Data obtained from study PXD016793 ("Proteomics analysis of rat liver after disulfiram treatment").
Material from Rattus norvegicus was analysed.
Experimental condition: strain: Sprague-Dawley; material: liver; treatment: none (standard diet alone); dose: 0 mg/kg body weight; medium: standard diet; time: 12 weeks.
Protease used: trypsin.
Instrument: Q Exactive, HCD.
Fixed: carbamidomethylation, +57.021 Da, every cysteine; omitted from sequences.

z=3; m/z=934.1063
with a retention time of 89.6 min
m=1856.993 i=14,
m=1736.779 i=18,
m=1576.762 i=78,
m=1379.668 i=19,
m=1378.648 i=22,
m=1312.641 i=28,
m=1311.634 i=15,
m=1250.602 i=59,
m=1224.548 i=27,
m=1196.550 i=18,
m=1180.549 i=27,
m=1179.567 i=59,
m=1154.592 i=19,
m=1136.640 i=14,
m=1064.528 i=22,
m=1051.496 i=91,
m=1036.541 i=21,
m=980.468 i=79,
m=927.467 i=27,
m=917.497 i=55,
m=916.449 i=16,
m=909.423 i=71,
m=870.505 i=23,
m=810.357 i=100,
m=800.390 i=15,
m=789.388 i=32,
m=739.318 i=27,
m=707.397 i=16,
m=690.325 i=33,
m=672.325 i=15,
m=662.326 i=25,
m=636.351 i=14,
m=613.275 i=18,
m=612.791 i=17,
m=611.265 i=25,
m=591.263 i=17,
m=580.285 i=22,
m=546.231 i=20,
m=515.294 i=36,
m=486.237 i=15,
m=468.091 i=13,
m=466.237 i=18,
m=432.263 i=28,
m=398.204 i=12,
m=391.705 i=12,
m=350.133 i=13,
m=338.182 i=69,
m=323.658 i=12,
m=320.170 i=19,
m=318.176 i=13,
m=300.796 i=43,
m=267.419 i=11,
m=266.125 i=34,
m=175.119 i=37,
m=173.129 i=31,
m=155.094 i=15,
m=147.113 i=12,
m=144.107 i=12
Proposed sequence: TVHQNSIFHCPTQAQAAVAQCFER - 0.99
Theoretical neutral mass: 2799.2970 Da
Precursor mass error: +0.0 ppm
Bonds covered: 16 of 23
Organism: Rattus norvegicus
Neutral mass: 2799.297 Da
Ions assigned:
mz,ion
175.12,y1
611.27,y4
739.32,y5
810.36,y6
909.42,y7
980.47,y8
1051.50,y9
1179.57,y10
1250.60,y11
1378.65,y12
1576.76,y14
1736.78,y15
338.18,b3
466.24,b4
580.29,b5
927.47,b8
1064.53,b9
1224.55,b10
612.79,b10^2
320.17,b3-H2O
173.13,a2
266.13,int. HQ
398.20,int. PTQA